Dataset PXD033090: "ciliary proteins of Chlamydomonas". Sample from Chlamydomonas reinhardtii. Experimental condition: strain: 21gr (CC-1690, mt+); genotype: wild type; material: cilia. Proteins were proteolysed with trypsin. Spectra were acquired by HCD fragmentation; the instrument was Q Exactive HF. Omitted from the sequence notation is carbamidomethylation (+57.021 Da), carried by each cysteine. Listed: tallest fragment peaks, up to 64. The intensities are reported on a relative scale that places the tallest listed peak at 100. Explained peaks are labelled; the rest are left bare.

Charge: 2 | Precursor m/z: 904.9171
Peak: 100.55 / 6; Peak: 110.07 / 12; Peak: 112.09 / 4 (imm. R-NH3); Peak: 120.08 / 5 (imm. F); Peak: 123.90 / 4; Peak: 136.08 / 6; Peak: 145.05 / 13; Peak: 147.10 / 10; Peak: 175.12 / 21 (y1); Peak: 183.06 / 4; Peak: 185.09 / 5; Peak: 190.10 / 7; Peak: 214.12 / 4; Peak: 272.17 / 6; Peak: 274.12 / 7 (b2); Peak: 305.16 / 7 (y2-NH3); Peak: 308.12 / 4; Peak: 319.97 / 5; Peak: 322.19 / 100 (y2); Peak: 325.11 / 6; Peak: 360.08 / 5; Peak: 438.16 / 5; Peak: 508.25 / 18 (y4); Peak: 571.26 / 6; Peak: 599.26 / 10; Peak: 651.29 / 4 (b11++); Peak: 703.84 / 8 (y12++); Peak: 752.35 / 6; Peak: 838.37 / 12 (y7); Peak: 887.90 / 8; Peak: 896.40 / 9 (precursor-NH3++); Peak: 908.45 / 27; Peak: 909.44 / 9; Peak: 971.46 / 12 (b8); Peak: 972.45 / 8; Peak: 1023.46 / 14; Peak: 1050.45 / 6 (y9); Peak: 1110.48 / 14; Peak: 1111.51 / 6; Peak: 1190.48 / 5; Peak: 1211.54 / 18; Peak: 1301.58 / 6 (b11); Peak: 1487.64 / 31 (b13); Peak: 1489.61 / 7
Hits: {"ICESIRPDNTDADFR": 0.99}
Modified residues: only the fixed ones | Elemental formula: C74H117N23O28S | Share of listed intensity explained: 51% | Bonds covered: 7 of 14 | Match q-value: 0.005 | Protein: AAA+ ATPase domain-containing protein (CHLRE_02g107050v5, A0A2K3E2P7) | Residues: 3637-3651 | Species: Chlamydomonas reinhardtii | Precursor neutral mass: 1807.820 Da